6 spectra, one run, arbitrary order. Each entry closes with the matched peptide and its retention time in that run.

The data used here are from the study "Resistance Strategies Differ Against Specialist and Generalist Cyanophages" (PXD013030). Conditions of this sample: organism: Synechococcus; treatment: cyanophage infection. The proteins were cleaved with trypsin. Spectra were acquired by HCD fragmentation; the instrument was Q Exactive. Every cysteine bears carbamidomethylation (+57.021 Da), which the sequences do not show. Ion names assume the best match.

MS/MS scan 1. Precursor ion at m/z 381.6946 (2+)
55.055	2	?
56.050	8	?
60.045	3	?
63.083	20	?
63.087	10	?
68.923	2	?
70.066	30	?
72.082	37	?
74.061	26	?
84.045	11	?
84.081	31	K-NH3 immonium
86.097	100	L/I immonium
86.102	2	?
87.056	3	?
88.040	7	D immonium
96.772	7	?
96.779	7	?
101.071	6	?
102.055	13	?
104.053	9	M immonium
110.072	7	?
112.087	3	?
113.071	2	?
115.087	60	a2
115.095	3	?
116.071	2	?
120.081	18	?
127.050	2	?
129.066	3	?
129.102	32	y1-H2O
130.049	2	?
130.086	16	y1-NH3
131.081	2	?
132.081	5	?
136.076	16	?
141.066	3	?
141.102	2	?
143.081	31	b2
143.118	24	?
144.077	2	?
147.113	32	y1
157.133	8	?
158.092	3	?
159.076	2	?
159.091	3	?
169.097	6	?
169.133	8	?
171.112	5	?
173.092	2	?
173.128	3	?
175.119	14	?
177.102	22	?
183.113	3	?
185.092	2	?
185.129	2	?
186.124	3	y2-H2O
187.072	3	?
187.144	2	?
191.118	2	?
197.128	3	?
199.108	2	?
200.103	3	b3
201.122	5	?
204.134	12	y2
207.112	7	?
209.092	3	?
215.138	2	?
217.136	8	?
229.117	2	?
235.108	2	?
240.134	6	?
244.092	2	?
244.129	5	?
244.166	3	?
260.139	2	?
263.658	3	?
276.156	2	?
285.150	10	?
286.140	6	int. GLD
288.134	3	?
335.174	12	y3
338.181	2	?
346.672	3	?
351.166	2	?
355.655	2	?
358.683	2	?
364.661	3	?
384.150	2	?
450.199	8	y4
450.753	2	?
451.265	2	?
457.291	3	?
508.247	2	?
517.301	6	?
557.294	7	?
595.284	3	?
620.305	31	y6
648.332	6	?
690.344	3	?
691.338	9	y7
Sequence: AAGLDMGK
Confidence in the match: 99%
Elution time: 62.9 minutes

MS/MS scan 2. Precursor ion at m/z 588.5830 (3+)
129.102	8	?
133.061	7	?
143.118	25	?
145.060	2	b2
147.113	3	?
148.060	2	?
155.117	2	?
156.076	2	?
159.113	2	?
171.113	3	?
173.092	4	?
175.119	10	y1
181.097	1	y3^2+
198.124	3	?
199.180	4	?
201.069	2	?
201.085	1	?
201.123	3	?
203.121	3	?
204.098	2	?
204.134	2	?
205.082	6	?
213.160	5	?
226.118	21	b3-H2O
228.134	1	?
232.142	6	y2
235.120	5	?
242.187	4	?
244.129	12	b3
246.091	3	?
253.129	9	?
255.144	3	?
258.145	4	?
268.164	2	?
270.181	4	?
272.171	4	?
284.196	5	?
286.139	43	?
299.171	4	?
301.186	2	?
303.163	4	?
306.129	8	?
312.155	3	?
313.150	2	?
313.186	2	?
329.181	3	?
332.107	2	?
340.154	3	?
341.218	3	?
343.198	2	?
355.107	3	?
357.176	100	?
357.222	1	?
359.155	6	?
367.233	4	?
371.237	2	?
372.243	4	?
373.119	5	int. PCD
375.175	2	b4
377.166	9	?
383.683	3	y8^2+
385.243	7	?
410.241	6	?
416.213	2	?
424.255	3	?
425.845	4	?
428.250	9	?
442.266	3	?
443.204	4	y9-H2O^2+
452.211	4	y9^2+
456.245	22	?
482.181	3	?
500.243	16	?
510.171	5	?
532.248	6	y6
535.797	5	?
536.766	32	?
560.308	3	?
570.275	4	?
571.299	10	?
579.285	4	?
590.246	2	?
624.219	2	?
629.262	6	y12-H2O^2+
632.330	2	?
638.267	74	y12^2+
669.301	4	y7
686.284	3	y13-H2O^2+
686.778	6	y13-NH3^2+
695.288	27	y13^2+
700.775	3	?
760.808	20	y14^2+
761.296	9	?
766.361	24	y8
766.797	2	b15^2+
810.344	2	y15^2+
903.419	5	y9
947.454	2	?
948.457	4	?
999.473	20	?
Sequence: GSVMNPCDHPHGGGEGR
Confidence in the match: 99%
Elution time: 54.2 minutes

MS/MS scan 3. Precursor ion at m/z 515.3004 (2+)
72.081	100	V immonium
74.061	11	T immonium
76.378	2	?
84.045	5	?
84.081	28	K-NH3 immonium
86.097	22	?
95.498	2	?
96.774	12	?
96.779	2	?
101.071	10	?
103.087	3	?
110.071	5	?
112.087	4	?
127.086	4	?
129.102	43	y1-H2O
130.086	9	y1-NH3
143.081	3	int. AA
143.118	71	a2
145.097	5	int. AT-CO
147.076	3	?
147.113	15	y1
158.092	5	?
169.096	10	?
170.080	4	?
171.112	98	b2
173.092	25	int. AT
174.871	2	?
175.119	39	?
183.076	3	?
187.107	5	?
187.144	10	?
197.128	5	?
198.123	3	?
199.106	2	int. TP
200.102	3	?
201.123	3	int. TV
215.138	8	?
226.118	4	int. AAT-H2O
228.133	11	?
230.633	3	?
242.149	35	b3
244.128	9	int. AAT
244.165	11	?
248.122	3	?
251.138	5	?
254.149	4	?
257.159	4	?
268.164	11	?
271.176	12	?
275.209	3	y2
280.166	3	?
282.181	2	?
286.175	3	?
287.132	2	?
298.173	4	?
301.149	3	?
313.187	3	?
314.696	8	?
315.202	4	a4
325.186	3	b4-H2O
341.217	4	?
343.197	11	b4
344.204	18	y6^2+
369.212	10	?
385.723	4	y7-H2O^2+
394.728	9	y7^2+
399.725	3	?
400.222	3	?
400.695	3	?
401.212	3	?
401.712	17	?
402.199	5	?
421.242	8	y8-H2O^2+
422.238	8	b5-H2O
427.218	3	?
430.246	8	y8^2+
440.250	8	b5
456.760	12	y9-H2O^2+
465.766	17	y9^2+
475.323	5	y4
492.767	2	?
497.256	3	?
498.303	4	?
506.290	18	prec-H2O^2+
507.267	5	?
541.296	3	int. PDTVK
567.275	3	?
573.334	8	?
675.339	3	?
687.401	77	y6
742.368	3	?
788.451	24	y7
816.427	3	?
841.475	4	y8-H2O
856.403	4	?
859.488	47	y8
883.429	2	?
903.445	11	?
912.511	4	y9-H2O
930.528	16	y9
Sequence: VAATPDTVKK
Confidence in the match: 99%
Elution time: 45.1 minutes

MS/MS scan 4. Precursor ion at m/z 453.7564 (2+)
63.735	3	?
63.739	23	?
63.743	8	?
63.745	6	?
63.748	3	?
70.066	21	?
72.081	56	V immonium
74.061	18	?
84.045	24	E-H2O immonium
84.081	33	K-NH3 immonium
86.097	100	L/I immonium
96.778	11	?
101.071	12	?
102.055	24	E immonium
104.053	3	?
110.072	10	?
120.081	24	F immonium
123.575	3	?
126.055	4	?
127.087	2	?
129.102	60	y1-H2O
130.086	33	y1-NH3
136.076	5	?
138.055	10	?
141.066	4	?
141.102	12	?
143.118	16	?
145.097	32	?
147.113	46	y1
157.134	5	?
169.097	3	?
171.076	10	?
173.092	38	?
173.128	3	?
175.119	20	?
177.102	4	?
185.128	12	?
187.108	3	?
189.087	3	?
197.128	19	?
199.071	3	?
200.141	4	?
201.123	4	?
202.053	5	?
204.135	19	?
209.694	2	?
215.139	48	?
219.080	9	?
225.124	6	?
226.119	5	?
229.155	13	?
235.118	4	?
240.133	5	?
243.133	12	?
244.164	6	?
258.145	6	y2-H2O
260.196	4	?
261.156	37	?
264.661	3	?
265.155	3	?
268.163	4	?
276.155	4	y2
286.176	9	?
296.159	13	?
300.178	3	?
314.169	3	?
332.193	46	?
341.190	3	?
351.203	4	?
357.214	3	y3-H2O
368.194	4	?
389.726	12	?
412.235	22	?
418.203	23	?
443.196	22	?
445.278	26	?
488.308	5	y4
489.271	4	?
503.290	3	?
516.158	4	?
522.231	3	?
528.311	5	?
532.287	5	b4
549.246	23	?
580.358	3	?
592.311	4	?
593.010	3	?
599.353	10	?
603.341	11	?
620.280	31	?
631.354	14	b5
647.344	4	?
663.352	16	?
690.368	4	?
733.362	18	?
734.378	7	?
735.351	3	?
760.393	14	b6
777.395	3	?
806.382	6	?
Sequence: FRDLVEK
Confidence in the match: 95%
Elution time: 70.7 minutes

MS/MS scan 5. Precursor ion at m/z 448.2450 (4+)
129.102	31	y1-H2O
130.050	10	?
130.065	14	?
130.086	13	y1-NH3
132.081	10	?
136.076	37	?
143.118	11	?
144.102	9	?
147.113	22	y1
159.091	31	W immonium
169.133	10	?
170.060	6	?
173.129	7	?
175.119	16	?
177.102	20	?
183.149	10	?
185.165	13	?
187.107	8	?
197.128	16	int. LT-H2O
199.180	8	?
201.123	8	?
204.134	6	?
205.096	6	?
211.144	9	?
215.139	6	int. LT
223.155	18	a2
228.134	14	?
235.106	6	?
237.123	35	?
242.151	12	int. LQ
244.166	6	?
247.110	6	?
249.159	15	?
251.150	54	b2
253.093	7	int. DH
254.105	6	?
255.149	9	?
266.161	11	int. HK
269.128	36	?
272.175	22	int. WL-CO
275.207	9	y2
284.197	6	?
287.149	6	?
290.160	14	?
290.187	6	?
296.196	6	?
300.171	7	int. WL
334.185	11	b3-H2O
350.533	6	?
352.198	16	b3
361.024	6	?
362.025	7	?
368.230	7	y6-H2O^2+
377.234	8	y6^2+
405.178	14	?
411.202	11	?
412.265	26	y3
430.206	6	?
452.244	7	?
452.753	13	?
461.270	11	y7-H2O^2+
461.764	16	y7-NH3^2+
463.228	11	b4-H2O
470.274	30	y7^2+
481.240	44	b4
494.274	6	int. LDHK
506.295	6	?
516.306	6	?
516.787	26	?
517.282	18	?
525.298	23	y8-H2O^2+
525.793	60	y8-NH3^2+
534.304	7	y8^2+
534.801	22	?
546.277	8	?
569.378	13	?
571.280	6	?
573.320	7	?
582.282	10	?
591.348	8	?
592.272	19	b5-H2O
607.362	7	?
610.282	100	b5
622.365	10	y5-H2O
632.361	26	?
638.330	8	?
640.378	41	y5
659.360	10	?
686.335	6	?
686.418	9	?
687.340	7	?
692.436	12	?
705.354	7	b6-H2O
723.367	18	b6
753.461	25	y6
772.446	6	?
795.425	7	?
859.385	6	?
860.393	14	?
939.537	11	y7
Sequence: HLTEELQWLLDHKK
Confidence in the match: 99%
Elution time: 161.0 minutes

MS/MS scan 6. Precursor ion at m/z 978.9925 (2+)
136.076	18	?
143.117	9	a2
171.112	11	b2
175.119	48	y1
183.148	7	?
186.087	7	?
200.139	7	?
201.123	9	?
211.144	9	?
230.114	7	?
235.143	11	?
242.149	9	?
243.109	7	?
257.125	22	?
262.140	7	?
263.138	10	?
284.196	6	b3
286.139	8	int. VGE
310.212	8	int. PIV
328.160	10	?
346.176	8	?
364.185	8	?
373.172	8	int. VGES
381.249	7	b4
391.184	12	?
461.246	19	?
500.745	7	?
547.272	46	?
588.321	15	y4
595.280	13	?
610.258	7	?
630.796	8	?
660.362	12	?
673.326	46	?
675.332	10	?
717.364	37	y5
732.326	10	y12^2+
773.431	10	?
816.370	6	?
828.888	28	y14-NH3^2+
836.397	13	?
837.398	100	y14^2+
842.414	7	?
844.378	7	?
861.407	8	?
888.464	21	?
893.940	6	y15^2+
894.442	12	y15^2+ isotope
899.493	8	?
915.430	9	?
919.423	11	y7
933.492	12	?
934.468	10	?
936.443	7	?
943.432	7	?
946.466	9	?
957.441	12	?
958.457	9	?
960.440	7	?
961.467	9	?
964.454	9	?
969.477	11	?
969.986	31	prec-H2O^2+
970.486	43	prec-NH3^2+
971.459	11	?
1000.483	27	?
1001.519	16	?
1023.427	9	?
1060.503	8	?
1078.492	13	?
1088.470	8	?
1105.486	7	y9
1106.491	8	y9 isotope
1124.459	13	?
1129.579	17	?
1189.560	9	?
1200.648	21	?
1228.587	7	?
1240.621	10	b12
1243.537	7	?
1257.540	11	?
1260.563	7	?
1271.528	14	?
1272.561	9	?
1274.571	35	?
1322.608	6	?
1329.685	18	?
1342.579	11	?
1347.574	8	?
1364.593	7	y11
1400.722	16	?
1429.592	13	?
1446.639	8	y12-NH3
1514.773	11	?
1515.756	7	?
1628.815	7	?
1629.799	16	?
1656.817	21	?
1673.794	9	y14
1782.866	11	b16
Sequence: GLIPIVCVGESDEQRER
Confidence in the match: 99%
Elution time: 152.4 minutes